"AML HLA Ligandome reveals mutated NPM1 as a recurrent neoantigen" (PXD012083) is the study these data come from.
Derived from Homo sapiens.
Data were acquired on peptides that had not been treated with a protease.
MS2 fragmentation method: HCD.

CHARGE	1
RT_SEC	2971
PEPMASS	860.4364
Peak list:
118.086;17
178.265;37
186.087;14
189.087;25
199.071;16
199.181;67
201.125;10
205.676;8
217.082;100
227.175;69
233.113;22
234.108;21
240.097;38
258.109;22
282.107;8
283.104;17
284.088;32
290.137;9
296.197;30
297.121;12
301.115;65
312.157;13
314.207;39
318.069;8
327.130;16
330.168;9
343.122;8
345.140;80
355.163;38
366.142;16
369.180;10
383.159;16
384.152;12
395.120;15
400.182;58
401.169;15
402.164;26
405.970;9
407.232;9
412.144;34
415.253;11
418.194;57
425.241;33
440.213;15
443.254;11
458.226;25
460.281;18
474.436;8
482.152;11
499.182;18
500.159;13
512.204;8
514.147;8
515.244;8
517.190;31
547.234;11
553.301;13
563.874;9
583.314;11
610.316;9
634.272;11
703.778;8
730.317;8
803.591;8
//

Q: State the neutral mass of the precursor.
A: 859.429 Da = 1 × (m/z − 1.00728).

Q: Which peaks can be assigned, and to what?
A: 118.086 y1 | 199.181 a2 | 227.175 b2 | 233.113 y2 | 290.137 y3 | 301.115 int(QGD) | 312.157 int(LSE-H2O) | 314.207 b3 | 327.130 int(SEQ-H2O) | 330.168 int(LSE) | 345.140 int(SEQ) | 400.182 y4-H2O | 401.169 y4-NH3 | 402.164 int(SEQG) | 415.253 a4 | 418.194 y4 | 425.241 b4-H2O | 443.254 b4 | 458.226 int(LSEQ) | 547.234 y5 | 553.301 b5-H2O | 610.316 b6-H2O | 634.272 y6 | 730.317 y7-NH3

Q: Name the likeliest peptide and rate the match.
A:
- LLSEQGDV (almost certain, 99%)

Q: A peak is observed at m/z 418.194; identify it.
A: m/z 418.194 = y4; the last 4 residues (QGDV), charge 1+.

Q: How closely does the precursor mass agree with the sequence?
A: Calc. m/z 860.4360, error +0.5 ppm.

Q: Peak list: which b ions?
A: b2, b3 and b4.